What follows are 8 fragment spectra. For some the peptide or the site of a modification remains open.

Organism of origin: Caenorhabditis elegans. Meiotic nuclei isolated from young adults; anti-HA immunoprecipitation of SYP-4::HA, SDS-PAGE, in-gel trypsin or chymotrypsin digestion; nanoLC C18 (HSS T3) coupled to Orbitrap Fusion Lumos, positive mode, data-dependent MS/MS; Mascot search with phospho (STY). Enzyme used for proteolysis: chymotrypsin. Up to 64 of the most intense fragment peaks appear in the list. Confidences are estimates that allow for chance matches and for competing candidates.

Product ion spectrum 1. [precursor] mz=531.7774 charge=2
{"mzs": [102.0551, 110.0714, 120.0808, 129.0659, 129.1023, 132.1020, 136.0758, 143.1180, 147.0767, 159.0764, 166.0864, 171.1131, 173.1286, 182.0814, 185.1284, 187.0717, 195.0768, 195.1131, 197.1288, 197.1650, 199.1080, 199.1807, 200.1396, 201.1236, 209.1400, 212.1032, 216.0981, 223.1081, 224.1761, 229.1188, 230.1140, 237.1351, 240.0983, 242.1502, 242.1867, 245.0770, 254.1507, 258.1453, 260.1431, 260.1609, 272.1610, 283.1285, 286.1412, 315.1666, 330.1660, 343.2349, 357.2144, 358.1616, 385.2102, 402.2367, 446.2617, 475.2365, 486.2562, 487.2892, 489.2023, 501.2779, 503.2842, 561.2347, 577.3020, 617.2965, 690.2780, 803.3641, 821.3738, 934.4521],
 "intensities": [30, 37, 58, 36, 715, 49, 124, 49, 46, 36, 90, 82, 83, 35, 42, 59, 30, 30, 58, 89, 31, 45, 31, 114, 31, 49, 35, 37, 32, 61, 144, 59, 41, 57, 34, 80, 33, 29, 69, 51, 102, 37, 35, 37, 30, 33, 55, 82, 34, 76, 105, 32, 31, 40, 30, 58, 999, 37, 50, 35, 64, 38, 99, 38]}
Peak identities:
y1: 132.1020
y4: 446.2617
y5: 577.3020
y7: 821.3738
y8: 934.4521
b2: 242.1867
b3: 357.2144
b4: 486.2562
b5: 617.2965
y7-H2O: 803.3641
b2-H2O: 224.1761
immonium E: 102.0551
Suggested sequence: KIDEMKGEL
Certainty: very likely

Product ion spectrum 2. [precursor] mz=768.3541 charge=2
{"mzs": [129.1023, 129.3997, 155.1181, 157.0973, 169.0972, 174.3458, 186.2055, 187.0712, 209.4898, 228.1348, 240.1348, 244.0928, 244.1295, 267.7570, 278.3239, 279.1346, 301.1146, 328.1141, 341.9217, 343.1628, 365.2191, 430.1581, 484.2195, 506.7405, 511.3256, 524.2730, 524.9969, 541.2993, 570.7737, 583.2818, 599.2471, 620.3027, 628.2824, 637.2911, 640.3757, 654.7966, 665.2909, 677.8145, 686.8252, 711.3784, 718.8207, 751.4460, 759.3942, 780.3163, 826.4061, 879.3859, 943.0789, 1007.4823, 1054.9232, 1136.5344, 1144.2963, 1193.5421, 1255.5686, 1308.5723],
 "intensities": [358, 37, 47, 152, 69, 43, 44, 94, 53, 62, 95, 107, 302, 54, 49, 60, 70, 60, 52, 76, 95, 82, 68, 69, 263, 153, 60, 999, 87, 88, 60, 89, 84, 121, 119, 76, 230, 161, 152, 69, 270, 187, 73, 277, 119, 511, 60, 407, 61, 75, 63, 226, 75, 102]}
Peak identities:
y5: 665.2909
y6: 780.3163
y7: 879.3859
y8: 1007.4823
y9: 1136.5344
y10: 1193.5421
y11: 1308.5723
y11++: 654.7966
y13++: 718.8207
b2: 157.0973
b3: 228.1348
b4: 343.1628
b12++: 620.3027
b13++: 677.8145
a2: 129.1023
int. AD: 187.0712
int. GAD: 244.0928
int. GADG: 301.1146
int. PDD: 328.1141
int. DRPD: 484.2195
Suggested sequence: VGADGEKVDRPDDY
Certainty: near certain

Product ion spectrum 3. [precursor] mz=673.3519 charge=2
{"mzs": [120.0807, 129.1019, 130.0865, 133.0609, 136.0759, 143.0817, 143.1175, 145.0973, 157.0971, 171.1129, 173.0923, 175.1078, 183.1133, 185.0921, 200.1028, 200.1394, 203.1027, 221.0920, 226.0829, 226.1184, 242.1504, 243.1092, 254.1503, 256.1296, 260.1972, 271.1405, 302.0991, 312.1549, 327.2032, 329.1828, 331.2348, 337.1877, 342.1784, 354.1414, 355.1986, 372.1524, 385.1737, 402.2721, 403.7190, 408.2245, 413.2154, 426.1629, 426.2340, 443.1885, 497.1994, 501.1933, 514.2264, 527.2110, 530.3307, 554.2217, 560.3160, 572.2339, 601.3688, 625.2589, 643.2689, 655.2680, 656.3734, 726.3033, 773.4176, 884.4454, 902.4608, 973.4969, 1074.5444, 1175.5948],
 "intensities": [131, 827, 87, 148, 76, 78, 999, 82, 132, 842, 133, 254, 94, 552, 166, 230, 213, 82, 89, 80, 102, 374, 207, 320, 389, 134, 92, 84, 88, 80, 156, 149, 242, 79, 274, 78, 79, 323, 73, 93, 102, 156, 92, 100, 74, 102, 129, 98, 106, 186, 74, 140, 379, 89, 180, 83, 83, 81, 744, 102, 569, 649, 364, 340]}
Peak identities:
y2: 260.1972
y3: 331.2348
y4: 402.2721
y5: 530.3307
y6: 601.3688
y8: 773.4176
y9: 902.4608
y10: 973.4969
y11: 1074.5444
y12: 1175.5948
b2: 171.1129
y9-H2O: 884.4454
b3-H2O: 254.1503
b4-H2O: 355.1986
b5-H2O: 426.2340
a2: 143.1175
int. AA: 143.0817
int. TA-CO: 145.0973
int. TA: 173.0923
int. TT-CO: 175.1078
int. TT-H2O: 185.0921
int. AQ: 200.1028
int. AK: 200.1394
int. TT: 203.1027
int. AQA: 271.1405
int. EGD: 302.0991
int. AQAA: 342.1784
int. GDAQ: 372.1524
Suggested sequence: AVTTAEGDAQAAKL
Certainty: near certain

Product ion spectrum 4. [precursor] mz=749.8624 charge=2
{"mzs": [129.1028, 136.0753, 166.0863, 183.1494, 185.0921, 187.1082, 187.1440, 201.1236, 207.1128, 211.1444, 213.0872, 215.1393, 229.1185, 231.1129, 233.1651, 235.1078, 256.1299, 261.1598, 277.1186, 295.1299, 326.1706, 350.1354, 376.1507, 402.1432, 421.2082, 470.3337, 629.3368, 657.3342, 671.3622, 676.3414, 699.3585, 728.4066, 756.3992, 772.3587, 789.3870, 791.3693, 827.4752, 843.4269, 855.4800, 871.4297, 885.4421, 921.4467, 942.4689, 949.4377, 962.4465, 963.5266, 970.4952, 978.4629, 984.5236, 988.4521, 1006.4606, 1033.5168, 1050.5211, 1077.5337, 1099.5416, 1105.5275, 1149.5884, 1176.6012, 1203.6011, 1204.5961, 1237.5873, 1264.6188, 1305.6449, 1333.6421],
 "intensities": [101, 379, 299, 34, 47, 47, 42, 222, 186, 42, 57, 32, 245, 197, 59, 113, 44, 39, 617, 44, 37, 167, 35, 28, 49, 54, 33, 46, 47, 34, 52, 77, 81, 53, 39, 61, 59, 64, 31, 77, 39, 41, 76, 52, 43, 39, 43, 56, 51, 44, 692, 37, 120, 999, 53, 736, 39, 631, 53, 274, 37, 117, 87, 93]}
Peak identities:
y1: 166.0863
y2: 295.1299
y10: 1050.5211
y11: 1149.5884
y12: 1264.6188
b2: 235.1078
b3: 350.1354
b6: 676.3414
b7: 791.3693
b9: 949.4377
b10: 1006.4606
b11: 1105.5275
b12: 1204.5961
b13: 1333.6421
y2-H2O: 277.1186
b10-H2O: 988.4521
a2: 207.1128
a9: 921.4467
a10: 978.4629
a11: 1077.5337
a12: 1176.6012
a13: 1305.6449
int. VE-CO: 201.1236
int. VE: 229.1185
immonium Y: 136.0753
Suggested sequence: YADVARDGTGVVEF
Certainty: near certain

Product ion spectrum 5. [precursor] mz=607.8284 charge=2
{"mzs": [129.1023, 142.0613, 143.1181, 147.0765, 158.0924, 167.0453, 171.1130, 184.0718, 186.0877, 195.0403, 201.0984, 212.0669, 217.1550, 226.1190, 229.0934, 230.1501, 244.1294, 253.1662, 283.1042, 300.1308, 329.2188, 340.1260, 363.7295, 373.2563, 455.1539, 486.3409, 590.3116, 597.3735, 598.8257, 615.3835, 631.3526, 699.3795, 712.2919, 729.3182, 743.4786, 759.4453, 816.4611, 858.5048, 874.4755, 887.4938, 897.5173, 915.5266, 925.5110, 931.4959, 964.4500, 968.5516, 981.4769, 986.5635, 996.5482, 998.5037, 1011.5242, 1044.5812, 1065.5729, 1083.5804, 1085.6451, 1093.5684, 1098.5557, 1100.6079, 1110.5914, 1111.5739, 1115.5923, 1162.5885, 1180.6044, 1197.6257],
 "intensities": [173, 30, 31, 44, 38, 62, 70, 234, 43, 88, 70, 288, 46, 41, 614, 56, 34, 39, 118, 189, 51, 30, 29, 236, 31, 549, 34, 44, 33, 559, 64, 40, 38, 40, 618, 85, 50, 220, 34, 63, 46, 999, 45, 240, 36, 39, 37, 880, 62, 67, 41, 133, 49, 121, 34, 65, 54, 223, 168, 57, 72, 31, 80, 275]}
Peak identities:
y2: 217.1550
y3: 373.2563
y4: 486.3409
y5: 615.3835
y6: 743.4786
y7: 858.5048
y8: 915.5266
y9: 986.5635
y10: 1100.6079
b2: 229.0934
b3: 300.1308
b7: 729.3182
b9: 998.5037
y5-H2O: 597.3735
y6-NH3++: 363.7295
y8-H2O: 897.5173
y9-H2O: 968.5516
y10-NH3: 1083.5804
b2-NH3: 212.0669
b3-NH3: 283.1042
b4-NH3: 340.1260
b5-NH3: 455.1539
b7-NH3: 712.2919
b9-NH3: 981.4769
a2: 201.0984
p-H2O++: 598.8257
int. NA-CO: 158.0924
int. NA: 186.0877
int. DK: 244.1294
Suggested sequence: NNAGDKEIRVV
Certainty: near certain

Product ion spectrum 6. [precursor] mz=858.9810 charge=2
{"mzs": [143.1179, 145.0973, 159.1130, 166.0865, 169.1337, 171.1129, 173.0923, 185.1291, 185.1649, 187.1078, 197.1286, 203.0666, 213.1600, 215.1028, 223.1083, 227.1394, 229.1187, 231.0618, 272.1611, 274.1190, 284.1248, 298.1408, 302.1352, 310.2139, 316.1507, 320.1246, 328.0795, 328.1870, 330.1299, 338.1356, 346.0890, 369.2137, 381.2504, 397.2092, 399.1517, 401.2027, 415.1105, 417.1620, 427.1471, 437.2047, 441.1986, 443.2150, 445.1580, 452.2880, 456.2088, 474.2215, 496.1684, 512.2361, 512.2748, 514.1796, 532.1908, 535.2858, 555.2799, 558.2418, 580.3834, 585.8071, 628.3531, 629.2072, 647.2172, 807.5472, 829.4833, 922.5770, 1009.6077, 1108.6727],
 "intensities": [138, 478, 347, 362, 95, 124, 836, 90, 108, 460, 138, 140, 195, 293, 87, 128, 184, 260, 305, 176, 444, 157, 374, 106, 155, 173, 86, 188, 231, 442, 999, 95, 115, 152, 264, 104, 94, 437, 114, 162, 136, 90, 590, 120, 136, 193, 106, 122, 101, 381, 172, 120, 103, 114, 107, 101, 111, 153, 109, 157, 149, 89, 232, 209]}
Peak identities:
y1: 166.0865
y2: 223.1083
y3: 338.1356
y4: 437.2047
b2: 173.0923
b3: 272.1611
b5: 474.2215
b8: 829.4833
y3-H2O: 320.1246
b5-H2O: 456.2088
b6-H2O: 555.2799
a2: 145.0973
int. VSD-H2O: 284.1248
int. VSD: 302.1352
int. PVI: 310.2139
int. PVIA: 381.2504
int. VSDV: 401.2027
int. PVIAA: 452.2880
Suggested sequence: TAVSDVKKPVIAAVN[+0.9840]GF
Certainty: likely

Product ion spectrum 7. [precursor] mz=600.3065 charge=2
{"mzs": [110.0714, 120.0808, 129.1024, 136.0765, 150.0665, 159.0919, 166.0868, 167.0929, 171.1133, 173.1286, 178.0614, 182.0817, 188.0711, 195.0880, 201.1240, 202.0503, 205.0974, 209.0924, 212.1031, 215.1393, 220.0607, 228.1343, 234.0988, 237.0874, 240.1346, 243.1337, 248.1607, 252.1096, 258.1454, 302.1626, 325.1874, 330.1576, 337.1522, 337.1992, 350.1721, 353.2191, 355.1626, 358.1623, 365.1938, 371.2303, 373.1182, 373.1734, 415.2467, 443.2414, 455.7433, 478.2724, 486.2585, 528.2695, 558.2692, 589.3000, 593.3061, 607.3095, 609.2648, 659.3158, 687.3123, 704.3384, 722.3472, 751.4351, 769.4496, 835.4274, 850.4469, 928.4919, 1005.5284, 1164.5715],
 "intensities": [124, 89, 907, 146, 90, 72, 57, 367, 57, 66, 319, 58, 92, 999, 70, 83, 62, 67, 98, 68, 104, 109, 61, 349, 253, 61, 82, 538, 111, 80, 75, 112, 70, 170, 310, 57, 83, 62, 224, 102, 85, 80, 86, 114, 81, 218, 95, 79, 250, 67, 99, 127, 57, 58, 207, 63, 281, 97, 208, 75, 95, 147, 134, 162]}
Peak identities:
y1: 237.0874
y2: 350.1721
y4: 607.3095
y6: 835.4274
y8: 1005.5284
b2: 195.0880
b3: 252.1096
b4: 365.1938
b6: 593.3061
b7: 722.3472
b8: 850.4469
y4-H2O: 589.3000
b3-H2O: 234.0988
b7-H2O: 704.3384
a2: 167.0929
a4: 337.1992
int. GL: 171.1133
int. EK-H2O: 240.1346
int. EK: 258.1454
int. EKI-H2O: 353.2191
int. DEK-H2O: 355.1626
int. IDE: 358.1623
int. EKI: 371.2303
int. DEK: 373.1734
int. IDEK: 486.2585
immonium H: 110.0714
immonium W: 159.0919
Suggested sequence: GHGLIDEKIW[+31.9898]
Certainty: very likely

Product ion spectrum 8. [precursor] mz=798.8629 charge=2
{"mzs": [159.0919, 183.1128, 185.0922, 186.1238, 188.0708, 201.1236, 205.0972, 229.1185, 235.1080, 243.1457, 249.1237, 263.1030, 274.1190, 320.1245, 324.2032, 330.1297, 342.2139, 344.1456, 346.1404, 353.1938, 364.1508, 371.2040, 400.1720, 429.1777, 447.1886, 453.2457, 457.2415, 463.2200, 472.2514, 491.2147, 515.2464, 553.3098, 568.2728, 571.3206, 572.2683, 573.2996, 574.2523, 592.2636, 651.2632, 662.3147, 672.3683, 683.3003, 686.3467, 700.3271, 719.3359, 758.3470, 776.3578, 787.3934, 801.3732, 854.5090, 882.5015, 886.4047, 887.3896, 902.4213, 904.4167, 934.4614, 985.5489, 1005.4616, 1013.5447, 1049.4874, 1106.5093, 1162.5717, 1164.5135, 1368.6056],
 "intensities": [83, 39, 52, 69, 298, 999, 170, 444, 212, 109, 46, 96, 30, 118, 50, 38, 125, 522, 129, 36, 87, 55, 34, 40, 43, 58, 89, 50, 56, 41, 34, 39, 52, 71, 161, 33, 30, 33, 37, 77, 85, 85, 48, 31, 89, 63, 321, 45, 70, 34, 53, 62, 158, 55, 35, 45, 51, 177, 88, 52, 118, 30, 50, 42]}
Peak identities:
y1: 205.0972
y2: 320.1245
y5: 662.3147
y6: 719.3359
y7: 776.3578
y8: 904.4167
y9: 1005.4616
y10: 1106.5093
y12: 1368.6056
b2: 229.1185
b3: 344.1456
b4: 491.2147
b5: 592.2636
b11: 1162.5717
y7-H2O: 758.3470
y8-H2O: 886.4047
y8-NH3: 887.3896
b5-H2O: 574.2523
a2: 201.1236
a4: 463.2200
int. GK: 186.1238
int. DF-CO: 235.1080
int. GGK: 243.1457
int. FT: 249.1237
int. DF: 263.1030
int. VDD: 330.1297
int. GGKV: 342.2139
int. DFT-H2O: 346.1404
int. DFT: 364.1508
int. QGGK: 371.2040
immonium W: 159.0919
Suggested sequence: DIDFTTQGGKVDDW
Certainty: near certain